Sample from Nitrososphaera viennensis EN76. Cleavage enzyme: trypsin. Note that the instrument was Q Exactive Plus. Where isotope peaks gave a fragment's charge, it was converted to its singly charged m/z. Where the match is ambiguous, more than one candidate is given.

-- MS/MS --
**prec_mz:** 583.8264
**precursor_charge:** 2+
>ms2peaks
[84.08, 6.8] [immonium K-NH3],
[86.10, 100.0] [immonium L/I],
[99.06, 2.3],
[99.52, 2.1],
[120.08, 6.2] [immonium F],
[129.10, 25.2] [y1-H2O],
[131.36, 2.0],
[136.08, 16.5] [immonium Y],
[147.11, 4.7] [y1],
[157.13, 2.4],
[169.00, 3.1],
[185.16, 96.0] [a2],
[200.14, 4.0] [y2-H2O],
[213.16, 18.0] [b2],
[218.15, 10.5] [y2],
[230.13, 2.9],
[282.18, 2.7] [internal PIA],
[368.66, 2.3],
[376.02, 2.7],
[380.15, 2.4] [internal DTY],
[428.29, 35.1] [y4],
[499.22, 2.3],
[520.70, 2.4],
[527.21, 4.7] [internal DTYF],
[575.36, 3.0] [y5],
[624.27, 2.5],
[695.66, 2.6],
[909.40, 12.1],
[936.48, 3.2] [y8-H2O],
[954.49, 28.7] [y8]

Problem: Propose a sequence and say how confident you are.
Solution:
1. VIDTYFPIAK 99%

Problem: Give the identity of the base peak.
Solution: What appears at m/z 86.10 is immonium L/I, namely the immonium ion of leucine or isoleucine.

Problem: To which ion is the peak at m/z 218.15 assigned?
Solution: The ion at m/z 218.15 is y2, corresponding to the last 2 residues (AK), charge 1+.

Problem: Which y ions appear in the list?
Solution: y1, y2, y4, y5 and y8.